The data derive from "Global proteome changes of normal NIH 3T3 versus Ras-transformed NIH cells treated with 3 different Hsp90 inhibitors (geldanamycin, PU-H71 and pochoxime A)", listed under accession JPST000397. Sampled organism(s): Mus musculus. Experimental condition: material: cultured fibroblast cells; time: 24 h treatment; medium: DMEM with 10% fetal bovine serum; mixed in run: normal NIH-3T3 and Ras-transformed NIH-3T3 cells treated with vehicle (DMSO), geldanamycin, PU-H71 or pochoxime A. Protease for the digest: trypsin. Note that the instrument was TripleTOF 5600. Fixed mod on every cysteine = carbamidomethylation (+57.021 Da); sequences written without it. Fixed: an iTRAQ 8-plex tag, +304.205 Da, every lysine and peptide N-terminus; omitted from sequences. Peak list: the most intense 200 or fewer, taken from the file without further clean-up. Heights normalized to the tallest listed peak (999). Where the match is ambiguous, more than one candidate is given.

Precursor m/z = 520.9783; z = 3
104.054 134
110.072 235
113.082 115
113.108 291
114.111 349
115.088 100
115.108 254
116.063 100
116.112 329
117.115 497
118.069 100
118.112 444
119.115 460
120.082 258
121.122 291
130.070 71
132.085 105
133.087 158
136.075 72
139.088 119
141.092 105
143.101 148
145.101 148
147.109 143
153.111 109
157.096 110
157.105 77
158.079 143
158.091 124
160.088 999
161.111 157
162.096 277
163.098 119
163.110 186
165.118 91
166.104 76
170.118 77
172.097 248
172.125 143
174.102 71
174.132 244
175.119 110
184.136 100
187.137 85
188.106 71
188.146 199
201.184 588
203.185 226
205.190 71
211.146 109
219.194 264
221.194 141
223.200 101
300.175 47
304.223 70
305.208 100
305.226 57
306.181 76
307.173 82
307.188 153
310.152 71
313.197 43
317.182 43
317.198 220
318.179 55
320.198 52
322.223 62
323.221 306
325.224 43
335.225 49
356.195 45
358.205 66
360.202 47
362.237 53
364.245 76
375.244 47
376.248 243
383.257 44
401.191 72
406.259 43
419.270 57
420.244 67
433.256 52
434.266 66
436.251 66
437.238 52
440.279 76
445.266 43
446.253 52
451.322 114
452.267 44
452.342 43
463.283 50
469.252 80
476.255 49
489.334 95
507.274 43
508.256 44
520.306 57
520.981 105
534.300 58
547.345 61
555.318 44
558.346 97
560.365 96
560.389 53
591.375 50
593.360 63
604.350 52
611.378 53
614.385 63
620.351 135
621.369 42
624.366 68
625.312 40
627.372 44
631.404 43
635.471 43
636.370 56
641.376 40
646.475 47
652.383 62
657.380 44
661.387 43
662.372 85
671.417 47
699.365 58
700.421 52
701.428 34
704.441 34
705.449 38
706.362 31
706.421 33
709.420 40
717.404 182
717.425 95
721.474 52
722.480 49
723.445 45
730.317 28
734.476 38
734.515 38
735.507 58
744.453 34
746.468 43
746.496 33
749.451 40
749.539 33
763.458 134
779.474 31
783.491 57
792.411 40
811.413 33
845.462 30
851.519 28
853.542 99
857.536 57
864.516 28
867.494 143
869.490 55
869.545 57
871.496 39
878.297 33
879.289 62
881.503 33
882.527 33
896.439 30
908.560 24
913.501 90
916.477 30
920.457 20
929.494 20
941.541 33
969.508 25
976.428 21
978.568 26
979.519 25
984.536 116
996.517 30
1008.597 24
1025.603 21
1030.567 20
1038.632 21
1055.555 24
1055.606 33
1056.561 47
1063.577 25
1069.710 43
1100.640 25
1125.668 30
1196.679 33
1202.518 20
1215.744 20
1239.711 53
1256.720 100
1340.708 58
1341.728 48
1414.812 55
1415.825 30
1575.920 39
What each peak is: reporter 113.11, reporter 114.11, reporter 115.11, reporter 116.11, reporter 117.12, reporter 118.11, reporter 119.12, reporter 121.12, y1-NH3 158.09, y1 175.12, y10³⁺ 358.21, y3 360.20, b1 376.25, b2 489.33, precursor³⁺ 520.98, b3 560.37, y5 620.35, b4 631.40, y6 717.40, y8-NH3 913.50, y9-NH3 984.54
Likeliest peptide: ALAAGRPLFQGR
Conf.: 0.90
Alternatives: none found
Modifications: only the fixed ones
Precursor error: -4.6 ppm
Share of listed intensity explained: 23%
Bonds covered: 8 of 11
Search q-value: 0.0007
Protein's organism: Mus musculus
Precursor neutral mass: 1559.913 Da